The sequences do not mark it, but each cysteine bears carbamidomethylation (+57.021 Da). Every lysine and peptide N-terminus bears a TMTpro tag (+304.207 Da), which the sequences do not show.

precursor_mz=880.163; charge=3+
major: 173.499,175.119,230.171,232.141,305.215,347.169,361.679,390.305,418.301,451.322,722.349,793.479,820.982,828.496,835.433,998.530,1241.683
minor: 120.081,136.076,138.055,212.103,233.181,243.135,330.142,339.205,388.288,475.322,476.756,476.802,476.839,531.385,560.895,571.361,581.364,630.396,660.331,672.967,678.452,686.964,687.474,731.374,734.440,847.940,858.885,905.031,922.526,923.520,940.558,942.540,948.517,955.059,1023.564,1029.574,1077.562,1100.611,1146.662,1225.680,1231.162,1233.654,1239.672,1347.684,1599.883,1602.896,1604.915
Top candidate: LLFDETQGKPAVAVVDN[Deamidated]GR
Match confidence: 99%
Mods: deamidation on N17; Molecular formula: C105[13C]14H194N26[15N]4O36; Intensity explained: 42%; Backbone bonds with an ion: 13 of 18; Observed mass: 2637.467 Da
Ion assignments: {"y2": 232.14, "y3": 347.17, "y10": 998.53, "cleaved tag": 305.22, "b9++": 820.98, "b1": 418.30, "b4": 793.48, "y1": 175.12, "a1": 390.31, "b11++": 905.03, "b3": 678.45, "y7": 731.37, "b5": 922.53, "b16++": 1146.66, "y3-NH3": 330.14, "b2": 531.39, "internal PAVA": 339.21, "y6": 660.33, "Imm-F": 120.08, "b6": 1023.56}

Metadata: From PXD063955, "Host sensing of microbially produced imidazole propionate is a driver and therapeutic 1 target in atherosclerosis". The sample comes from Mus musculus. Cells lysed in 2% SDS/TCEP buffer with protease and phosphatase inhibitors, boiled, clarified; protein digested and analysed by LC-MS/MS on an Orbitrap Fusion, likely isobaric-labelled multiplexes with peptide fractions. Protease: trypsin. The instrument in this experiment was Orbitrap Fusion; ions were fragmented by HCD.